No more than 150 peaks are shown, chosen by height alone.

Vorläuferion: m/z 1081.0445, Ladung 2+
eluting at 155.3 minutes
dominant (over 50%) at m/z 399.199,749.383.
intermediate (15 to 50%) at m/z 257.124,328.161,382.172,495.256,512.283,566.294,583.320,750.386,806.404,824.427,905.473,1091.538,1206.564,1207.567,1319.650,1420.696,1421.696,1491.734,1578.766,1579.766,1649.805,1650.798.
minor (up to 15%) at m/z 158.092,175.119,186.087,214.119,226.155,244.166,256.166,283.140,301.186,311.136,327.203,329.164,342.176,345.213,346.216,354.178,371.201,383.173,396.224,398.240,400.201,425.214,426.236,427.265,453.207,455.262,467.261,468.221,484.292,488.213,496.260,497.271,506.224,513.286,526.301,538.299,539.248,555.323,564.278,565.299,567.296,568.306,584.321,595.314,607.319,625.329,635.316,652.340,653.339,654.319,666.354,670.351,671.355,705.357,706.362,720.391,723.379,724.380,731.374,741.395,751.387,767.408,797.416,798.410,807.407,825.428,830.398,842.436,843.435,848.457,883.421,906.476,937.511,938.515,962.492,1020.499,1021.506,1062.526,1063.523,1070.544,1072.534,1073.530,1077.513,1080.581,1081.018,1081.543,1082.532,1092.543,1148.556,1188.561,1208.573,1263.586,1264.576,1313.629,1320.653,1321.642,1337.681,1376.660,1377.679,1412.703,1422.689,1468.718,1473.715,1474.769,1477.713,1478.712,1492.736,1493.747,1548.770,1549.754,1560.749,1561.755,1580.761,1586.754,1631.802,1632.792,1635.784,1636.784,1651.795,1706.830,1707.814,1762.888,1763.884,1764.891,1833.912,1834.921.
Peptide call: (+57.02)-GAAAALASATIDADGVPSGYTPK
Est. probability: 0.55
Also possible: other 0.45
Fragment assignments: 244.166 y2, 345.213 y3, 565.299 y5, 749.383 y7, 848.457 y8, 905.473 y9, 1020.499 y10, 1091.538 y11, 1206.564 y12, 1319.650 y13, 1420.696 y14, 1491.734 y15, 1578.766 y16, 1649.805 y17, 1762.888 y18, 1833.912 y19, 186.087 b2, 257.124 b3, 328.161 b4, 399.199 b5, 512.283 b6, 583.320 b7, 670.351 b8, 741.395 b9, 842.436 b10, 1070.544 b12, 1313.629 b15, 1412.703 b16, 226.155 y2-H2O, 327.203 y3-H2O, 731.374 y7-H2O, 1188.561 y12-H2O, 1473.715 y15-H2O, 1560.749 y16-H2O, 1631.802 y17-H2O, 723.379 b9-H2O, 824.427 b10-H2O, 937.511 b11-H2O, 1635.784 b19-H2O, 158.092 a2, 371.201 a5, 484.292 a6, 555.323 a7, 1072.534 prec-NH3++, 214.119 int AAA, 256.166 int AAL, 506.224 int PSGYT, 329.164 b4 isotope, 346.216 y3 isotope, 400.201 b5 isotope, 513.286 b6 isotope, 584.321 b7 isotope, 671.355 b8 isotope, 724.380 b9-H2O isotope, 750.386 y7 isotope, 751.387 y7 2nd isotope, 825.428 b10-H2O isotope, 843.435 b10 isotope, 906.476 y9 isotope, 938.515 b11-H2O isotope, 1021.506 y10 isotope, 1092.543 y11 isotope, 1207.567 y12 isotope, 1208.573 y12 2nd isotope, 1320.653 y13 isotope, 1421.696 y14 isotope, 1422.689 y14 2nd isotope, 1492.736 y15 isotope, 1493.747 y15 2nd isotope, 1561.755 y16-H2O isotope, 1579.766 y16 isotope, 1580.761 y16 2nd isotope, 1632.792 y17-H2O isotope, 1636.784 b19-H2O isotope, 1650.798 y17 isotope, 1651.795 y17 2nd isotope, 1763.884 y18 isotope, 1764.891 y18 2nd isotope, 1834.921 y19 isotope

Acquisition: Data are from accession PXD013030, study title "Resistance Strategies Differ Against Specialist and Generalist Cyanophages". Sample details: organism: Synechococcus; treatment: cyanophage infection. Digestion protease: trypsin. Acquisition details: instrument Q Exactive, fragmentation HCD.